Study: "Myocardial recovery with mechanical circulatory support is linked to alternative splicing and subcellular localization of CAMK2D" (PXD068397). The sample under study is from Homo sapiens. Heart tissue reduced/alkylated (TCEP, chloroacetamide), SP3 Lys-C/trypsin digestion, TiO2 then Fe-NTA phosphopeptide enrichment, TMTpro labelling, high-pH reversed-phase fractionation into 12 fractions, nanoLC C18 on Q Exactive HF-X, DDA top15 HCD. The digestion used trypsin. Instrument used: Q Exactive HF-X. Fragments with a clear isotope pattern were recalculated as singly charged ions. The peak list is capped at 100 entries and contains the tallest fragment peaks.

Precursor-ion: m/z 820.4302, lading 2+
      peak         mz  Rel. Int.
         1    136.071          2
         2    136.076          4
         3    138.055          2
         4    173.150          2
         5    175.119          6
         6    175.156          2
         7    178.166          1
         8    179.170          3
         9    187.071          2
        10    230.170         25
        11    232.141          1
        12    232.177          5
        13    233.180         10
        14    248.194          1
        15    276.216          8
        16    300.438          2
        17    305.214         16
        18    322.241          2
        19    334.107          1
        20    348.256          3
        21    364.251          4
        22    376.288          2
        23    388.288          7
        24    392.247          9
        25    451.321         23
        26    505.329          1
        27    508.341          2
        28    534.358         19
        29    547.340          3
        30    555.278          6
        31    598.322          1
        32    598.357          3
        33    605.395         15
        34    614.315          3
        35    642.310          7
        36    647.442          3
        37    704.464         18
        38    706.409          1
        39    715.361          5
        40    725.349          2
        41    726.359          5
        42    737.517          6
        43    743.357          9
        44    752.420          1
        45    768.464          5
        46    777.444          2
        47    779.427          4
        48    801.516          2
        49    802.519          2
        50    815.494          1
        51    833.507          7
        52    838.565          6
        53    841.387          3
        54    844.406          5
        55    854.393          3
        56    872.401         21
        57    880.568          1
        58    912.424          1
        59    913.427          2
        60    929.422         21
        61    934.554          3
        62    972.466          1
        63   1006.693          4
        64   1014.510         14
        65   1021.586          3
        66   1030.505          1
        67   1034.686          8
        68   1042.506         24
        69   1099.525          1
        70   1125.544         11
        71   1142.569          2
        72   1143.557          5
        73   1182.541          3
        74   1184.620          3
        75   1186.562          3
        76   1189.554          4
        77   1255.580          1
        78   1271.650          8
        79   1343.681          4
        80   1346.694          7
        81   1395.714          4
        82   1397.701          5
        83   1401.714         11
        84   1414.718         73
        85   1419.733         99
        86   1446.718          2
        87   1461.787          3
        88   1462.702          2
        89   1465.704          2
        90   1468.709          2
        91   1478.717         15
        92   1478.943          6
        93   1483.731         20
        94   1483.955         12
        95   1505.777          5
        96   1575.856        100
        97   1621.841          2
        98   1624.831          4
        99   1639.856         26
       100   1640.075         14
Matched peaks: 451.321 y1 +K(+304.21); 598.357 y2 +M(+15.99); 768.464 y4 +GL; 392.247 b1 +(+304.21)-S; 555.278 b2 +M(+31.99); 642.310 b3 +S; 743.357 b4 +T; 872.401 b5 +E; 929.422 b6 +G; 1042.506 b7 +L; 534.358 y2-CH4SO; 647.442 y3-CH4SO; 704.464 y4-CH4SO; 833.507 y5-CH4SO; 934.554 y6-CH4SO; 1021.586 y7-CH4SO; 1184.620 y8-CH4SO; 725.349 b4-H2O; 854.393 b5-H2O; 1125.544 b8-CH4SO; 364.251 a1; 614.315 a3; 715.361 a4; 844.406 a5; 1014.510 a7; 1639.856 precursor; 305.214 intact tag
What it could be:
1. (+304.21)-SM(+31.99)STEGLM(+15.99)K(+304.21) - 90%
PTMs: a TMTpro tag on the N-terminus, dioxidation on M2, oxidation on M8 and a TMTpro tag on K9 | Calculated mass: 1638.8454 Da | Precursor mass error: +0.3 ppm | Explained intensity: 32% | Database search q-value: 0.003 | Order not shown by the fragments: none